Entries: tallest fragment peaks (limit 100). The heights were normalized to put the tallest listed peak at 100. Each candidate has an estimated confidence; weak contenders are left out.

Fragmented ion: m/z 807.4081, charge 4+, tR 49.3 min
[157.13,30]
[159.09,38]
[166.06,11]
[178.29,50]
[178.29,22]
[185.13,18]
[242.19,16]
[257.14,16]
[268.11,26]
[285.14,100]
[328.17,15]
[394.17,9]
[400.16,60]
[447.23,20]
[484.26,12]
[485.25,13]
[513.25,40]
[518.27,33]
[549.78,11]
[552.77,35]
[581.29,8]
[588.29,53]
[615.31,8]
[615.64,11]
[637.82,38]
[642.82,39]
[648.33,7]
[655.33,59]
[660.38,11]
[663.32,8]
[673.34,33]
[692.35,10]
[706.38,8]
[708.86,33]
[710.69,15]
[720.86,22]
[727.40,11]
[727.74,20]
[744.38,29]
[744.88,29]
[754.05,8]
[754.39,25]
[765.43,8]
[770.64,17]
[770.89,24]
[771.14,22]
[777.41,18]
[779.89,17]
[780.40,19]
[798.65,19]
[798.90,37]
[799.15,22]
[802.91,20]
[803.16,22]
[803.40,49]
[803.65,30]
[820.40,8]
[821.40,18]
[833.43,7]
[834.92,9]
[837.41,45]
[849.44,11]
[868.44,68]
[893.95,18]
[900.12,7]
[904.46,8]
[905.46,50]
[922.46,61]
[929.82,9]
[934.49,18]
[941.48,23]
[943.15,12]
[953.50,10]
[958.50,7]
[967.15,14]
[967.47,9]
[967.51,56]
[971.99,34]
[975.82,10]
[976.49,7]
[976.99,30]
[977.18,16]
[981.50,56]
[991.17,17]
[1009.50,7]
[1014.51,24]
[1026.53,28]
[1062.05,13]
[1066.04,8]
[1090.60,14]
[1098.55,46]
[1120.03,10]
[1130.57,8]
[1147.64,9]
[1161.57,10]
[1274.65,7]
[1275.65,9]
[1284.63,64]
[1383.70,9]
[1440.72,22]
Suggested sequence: FHDIPNTAAHAVAAAADLGVWMVNVHASGGAR (prob. 0.99)
PTMs: none
Monoisotopic mass: 3225.5890 Da
Intensity explained: 72%
Precursor neutral mass: 3225.603 Da
Order not shown by the fragments: P5-A9, S28-R32
What each peak is: 447.23 y5, 518.27 y6, 655.33 y7, 328.17 y7++, 754.39 y8, 868.44 y9, 967.51 y10, 484.26 y10++, 1098.55 y11, 549.78 y11++, 1284.63 y12, 642.82 y12++, 1383.70 y13, 692.35 y13++, 1440.72 y14, 720.86 y14++, 777.41 y15++, 834.92 y16++, 941.48 y19++, 976.99 y20++, 1026.53 y21++, 1062.05 y22++, 905.46 y28+++, 943.15 y29+++, 981.50 y30+++, 770.64 y31++++, 285.14 b2, 400.16 b3, 513.25 b4, 967.47 b9, 552.77 b10++, 588.29 b11++, 637.82 b12++, 673.34 b13++, 708.86 b14++, 744.38 b15++, 779.89 b16++, 837.41 b17++, 893.95 b18++, 922.46 b19++, 615.31 b19+++, 971.99 b20++, 648.33 b20+++, 770.89 b16-H2O++, 257.14 a2, 485.25 a4, 802.91 precursor-H2O++++, 803.16 precursor-NH3++++, 159.09 imm. W, 615.64 b19+++ iso1, 744.88 b15++ iso1, 780.40 b16++ iso1, 803.40 precursor-NH3++++ iso1, 803.65 precursor-NH3++++ iso2

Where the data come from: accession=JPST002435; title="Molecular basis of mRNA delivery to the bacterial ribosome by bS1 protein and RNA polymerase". Species of origin: Escherichia coli. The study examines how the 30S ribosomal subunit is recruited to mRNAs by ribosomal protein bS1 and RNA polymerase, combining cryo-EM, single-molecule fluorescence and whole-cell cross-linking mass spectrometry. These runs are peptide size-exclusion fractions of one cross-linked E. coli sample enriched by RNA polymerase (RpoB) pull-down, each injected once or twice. Sample conditions: fraction: peptide SEC fraction 6. For digestion, trypsin was used. Recorded with HCD fragmentation (instrument: Orbitrap Fusion Lumos).